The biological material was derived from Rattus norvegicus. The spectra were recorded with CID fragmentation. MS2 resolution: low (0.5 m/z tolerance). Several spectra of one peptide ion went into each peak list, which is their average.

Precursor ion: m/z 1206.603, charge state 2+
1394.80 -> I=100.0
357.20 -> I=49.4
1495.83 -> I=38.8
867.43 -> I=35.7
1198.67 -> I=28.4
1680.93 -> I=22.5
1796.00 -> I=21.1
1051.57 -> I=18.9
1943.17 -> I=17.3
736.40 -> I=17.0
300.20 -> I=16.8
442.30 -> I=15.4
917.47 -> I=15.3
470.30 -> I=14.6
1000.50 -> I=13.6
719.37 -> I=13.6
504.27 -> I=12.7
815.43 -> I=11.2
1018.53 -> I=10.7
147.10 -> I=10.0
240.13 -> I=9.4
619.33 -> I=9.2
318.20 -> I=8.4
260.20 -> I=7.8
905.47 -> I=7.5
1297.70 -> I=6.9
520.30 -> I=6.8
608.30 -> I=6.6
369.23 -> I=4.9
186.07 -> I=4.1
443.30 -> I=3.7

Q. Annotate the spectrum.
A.
ion	m/z
y1	147.10
y2	260.20
y4	520.30
y6	736.40
y7	867.43
y9	1051.57
y10	1198.67
y11	1297.70
y12	1394.80
y13	1495.83
y15	1680.93
y16	1796.00
y17	1943.17
b2	300.20
b3	357.20
b4	470.30
b8	917.47
b9	1018.53
y6-NH3	719.37
b9-H2O	1000.50
a4	442.30

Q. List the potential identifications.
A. IWGLFDGQTPVFAIMDTEMIK, 99%

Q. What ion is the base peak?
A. The ion y12 accounts for m/z 1394.80: the last 12 residues (PVFAIMDTEMIK), charge 1+.